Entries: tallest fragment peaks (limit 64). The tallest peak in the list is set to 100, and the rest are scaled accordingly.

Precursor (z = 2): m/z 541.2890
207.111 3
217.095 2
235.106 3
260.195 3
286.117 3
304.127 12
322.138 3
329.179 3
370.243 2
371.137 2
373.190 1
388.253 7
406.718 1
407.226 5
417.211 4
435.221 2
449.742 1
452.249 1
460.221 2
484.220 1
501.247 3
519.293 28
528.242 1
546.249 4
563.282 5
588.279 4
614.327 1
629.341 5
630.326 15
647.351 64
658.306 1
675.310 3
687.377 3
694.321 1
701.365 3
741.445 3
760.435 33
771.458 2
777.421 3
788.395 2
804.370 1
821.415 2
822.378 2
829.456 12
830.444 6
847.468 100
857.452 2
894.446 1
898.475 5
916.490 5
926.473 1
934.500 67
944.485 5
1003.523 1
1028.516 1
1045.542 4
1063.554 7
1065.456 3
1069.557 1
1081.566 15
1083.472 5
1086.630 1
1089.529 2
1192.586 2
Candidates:
1. FSSIQMQLK | 99%
Formula: C48H80N12O14S; Theoretical neutral mass: 1080.5638 Da; Precursor error: -0.3 ppm; Intensity explained: 83%; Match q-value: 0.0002
Explained peaks: {"y2": 260.195, "y3": 388.253, "y4": 519.293, "y5": 647.351, "y6": 760.435, "y7": 847.468, "y8": 934.500, "b2": 235.106, "b3": 322.138, "b4": 435.221, "b5": 563.282, "b6": 694.321, "b7": 822.378, "y3-H2O": 370.243, "y5-NH3": 630.326, "y7-H2O": 829.456, "y7-NH3": 830.444, "y8-H2O": 916.490, "b2-H2O": 217.095, "b3-H2O": 304.127, "b4-H2O": 417.211, "b5-NH3": 546.249, "b7-H2O": 804.370, "a2": 207.111, "a4": 407.226, "precursor": 1081.566, "internal-SIQ": 329.179, "internal-IQM": 373.190, "internal-SIQM": 460.221, "internal-IQMQ": 501.247}

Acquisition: The specimen is from Mus musculus. Digestion enzyme: trypsin. The instrument used was timsTOF Pro 2. The software merged each recognised isotope cluster into one peak at charge 1.